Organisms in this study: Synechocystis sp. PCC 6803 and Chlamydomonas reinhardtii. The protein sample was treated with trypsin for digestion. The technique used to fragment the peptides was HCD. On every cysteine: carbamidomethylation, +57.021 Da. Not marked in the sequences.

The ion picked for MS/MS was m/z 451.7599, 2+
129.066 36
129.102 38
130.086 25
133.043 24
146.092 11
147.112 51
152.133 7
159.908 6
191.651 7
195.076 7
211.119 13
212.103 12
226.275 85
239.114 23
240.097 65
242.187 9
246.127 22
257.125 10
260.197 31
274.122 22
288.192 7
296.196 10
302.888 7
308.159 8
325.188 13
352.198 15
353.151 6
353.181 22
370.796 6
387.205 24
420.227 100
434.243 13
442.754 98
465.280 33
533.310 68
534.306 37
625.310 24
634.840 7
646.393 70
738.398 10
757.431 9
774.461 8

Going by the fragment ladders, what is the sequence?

The precursor, m/z 451.7599 with charge state 2+, has neutral mass 901.505 Da.

y series (read from the C-terminus; start 19.018, water plus a proton):
y1 147.112: +128.094 = K
y2 260.197: +113.085 = L/I
y3 420.227: +160.030 = C(+57.02)
y4 533.310: +113.083 = L/I
y5 646.393: +113.083 = L/I
What remains between the final y ion and the whole peptide (MH+)? 256.12 = a mass that would fit Q + Q

Result: [256.12 Da]LLCLK, incomplete where a mass is shown. Read L as L or I.

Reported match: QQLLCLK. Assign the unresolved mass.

QQ weighs 256.117, for the gap of 256.12.
The whole peptide comes to 901.506 Da, against 901.505 measured.

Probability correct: 99%
What each peak is: y1-H2O (129.102) | y1-NH3 (130.086) | C(cam) immonium (133.043) | y1 (147.112) | b2-H2O (239.114) | b2-NH3 (240.097) | y2-H2O (242.187) | internal LC-CO (246.127) | b2 (257.125) | y2 (260.197) | internal LC (274.122) | b3-H2O (352.198) | b3-NH3 (353.181) | internal LLC (387.205) | y3 (420.227) | precursor-H2O++ (442.754) | b4-H2O (465.280) | y4 (533.310) | b5-H2O (625.310) | y5 (646.393) | b6-H2O (738.398) | y6-NH3 (757.431)